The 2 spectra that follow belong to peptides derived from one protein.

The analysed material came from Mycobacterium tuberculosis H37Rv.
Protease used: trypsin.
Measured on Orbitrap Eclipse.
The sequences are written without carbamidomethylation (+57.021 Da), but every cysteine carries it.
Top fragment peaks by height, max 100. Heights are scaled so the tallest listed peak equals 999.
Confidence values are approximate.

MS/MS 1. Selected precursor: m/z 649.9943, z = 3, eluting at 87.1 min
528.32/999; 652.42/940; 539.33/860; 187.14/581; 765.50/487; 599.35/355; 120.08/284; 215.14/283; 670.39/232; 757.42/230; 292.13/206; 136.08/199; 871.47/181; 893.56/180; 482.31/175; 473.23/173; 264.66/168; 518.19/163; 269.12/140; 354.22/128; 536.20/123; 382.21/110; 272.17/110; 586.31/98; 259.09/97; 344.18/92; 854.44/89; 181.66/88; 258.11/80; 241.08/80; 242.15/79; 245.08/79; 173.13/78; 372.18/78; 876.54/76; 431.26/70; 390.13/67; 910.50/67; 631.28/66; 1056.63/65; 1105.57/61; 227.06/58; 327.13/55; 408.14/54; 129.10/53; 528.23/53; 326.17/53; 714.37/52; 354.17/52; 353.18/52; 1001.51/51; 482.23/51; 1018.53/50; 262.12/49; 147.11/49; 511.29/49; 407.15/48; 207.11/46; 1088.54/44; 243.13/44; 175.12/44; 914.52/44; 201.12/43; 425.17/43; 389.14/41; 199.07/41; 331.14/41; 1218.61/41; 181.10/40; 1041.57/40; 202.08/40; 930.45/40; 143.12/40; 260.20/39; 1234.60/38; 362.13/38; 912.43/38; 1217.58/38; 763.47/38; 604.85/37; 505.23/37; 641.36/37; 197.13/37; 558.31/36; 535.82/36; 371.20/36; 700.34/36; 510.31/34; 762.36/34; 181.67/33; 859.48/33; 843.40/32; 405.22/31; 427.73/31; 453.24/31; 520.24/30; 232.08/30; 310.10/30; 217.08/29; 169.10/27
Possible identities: {"TLEEIQESFNSAAPGNIK": "high"}
Fragment ions: y1 (147.11) | y2 (260.20) | y4 (431.26) | y5 (528.32) | y5^2 (264.66) | y6 (599.35) | y7 (670.39) | y8 (757.42) | y9 (871.47) | y10 (1018.53) | y11 (1105.57) | y12 (1234.60) | b2 (215.14) | b3 (344.18) | b4 (473.23) | b5 (586.31) | b6 (714.37) | b7 (843.40) | b8 (930.45) | y1-H2O (129.10) | y5-NH3 (511.29) | y9-NH3 (854.44) | y9-NH3^2 (427.73) | y10-NH3 (1001.51) | y11-NH3 (1088.54) | y12-NH3 (1217.58) | b2-H2O (197.13) | b3-H2O (326.17) | b8-H2O (912.43) | a2 (187.14) | a5 (558.31) | internal AP (169.10) | internal ES-H2O (199.07) | internal NS (202.08) | internal ES (217.08) | internal EE-H2O (241.08) | internal IQ (242.15) | internal LE (243.13) | internal QE (258.11) | internal EE (259.09) | internal FN (262.12) | internal PGN (269.12) | internal LEE (372.18) | internal PGNI (382.21) | immonium F (120.08)
Further peaks fit a co-eluting peptide: EDYQILGPLPR, charge 2, m/z 650.85; its peaks: y1 (175.12) | b2 (245.08) | y2 (272.17) | b3 (408.14) | y4 (482.31) | b4 (536.20) | y5 (539.33) | y6 (652.42) | y7 (765.50) | y8 (893.56) | y9 (1056.63)

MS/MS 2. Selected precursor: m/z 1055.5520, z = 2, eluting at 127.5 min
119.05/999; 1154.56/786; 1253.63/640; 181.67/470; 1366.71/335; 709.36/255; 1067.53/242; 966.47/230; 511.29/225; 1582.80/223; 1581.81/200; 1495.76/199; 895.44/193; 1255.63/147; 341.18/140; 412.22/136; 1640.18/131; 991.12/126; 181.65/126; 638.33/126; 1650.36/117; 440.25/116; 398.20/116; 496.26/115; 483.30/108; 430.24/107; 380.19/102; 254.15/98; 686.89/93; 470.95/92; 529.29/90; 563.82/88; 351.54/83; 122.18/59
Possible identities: {"ASGLTVSQLVSTAWAAASSFR": "high"}
Fragment ions: y4 (496.26) | y6 (638.33) | y7 (709.36) | y8 (895.44) | y10 (1067.53) | y11 (1154.56) | y12 (1253.63) | y13 (1366.71) | y15 (1581.81) | b6 (529.29) | b5-H2O (412.22) | b6-H2O (511.29) | y15 M+1 (1582.80)

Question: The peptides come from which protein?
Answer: Catalase-peroxidase (katG, P9WIE5).

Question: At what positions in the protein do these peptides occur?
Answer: ASGLTVSQLVSTAWAAASSFR (464-484), TLEEIQESFNSAAPGNIK (520-537).

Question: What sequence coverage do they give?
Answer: Out of 740 residues, 39; that is 5%.